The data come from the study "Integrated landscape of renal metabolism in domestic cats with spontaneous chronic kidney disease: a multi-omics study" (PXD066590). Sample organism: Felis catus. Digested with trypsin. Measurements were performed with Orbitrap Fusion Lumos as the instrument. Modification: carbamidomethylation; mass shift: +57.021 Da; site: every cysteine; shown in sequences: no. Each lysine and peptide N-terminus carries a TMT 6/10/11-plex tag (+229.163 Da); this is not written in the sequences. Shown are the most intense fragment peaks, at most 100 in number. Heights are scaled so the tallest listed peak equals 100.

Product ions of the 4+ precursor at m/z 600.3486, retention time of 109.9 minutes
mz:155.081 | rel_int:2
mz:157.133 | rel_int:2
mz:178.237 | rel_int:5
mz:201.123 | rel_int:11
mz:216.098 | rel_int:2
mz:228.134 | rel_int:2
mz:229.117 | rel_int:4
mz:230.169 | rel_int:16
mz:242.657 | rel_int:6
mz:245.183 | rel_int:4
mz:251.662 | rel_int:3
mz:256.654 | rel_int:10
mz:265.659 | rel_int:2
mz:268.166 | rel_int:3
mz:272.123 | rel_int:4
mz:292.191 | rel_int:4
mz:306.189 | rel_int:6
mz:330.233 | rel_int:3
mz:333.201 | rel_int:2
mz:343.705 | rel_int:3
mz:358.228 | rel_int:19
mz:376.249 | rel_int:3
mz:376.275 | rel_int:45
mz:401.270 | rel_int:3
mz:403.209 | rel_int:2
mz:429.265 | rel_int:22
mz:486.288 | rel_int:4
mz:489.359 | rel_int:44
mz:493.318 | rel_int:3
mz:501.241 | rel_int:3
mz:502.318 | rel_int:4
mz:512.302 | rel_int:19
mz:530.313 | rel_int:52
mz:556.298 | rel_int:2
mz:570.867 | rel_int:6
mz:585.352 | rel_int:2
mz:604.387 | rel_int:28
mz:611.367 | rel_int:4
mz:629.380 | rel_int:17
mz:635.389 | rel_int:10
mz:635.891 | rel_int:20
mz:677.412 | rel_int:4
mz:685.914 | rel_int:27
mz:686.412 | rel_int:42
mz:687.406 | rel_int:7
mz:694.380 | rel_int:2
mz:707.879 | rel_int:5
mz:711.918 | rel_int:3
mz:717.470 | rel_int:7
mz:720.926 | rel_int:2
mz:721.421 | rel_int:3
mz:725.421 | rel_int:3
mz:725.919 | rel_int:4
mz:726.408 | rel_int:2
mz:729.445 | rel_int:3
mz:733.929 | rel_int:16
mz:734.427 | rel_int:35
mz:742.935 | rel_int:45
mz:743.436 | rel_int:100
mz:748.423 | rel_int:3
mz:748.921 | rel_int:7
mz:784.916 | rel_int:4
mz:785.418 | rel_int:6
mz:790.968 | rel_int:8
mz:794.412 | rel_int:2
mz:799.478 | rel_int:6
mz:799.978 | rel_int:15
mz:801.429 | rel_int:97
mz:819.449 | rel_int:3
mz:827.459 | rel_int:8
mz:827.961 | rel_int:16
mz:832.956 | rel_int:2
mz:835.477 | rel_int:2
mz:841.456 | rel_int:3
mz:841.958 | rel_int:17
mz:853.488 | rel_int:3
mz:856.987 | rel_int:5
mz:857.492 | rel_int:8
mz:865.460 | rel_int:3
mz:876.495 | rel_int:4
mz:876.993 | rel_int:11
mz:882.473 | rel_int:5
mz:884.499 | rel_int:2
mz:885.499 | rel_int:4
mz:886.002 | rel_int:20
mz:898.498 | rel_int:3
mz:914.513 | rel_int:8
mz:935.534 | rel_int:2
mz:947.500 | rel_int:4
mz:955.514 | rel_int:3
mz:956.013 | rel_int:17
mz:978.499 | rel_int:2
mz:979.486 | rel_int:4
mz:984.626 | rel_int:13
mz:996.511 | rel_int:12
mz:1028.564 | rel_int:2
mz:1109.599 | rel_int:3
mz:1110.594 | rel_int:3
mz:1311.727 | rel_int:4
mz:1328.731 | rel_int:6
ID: QATVGDINTERPGLLDLK 0.99
Calculated monoisotopic mass: 2397.3633 Da | Precursor mass error: +0.8 ppm | Intensity explained: 64% | Backbone bonds with an ion: 16 of 17 | Source protein: Acyl-CoA-binding protein (REEP5, A0ABI7WN12) | Precursor neutral mass: 2397.365 Da
Peak identities: 376.28 is y1 +K, 489.36 is y2 +L, 245.18 is y2++, 604.39 is y3 +D, 717.47 is y4 +L, 984.63 is y7 +PGL, 570.87 is y8++ +R, 635.39 is y9++ +E, 685.91 is y10++ +T, 742.94 is y11++ +N, 799.48 is y12++ +I, 856.99 is y13++ +D, 885.50 is y14++ +G, 358.23 is b1 +Q, 429.27 is b2 +A, 530.31 is b3 +T, 629.38 is b4 +V, 801.43 is b6 +GD, 914.51 is b7 +I, 1028.56 is b8 +N, 707.88 is b11++ +TER, 784.92 is b13++ +PG, 841.46 is b14++ +L, 955.51 is b16++ +LD, 733.93 is y11-H2O++, 734.43 is y11-NH3++, 790.97 is y12-NH3++, 876.50 is y14-H2O++, 876.99 is y14-NH3++, 512.30 is b3-H2O, 611.37 is b4-H2O, 330.23 is a1, 401.27 is a2, 502.32 is a3, 155.08 is int PG, 201.12 is int TV, 216.10 is int NT, 228.13 is int IN, 229.12 is int DI, 268.17 is int PGL, 272.12 is int VGD, 501.24 is int NTER, 230.17 is whole tag, 686.41 is y10++ 13C, 785.42 is b13++ 13C, 857.49 is y13++ 13C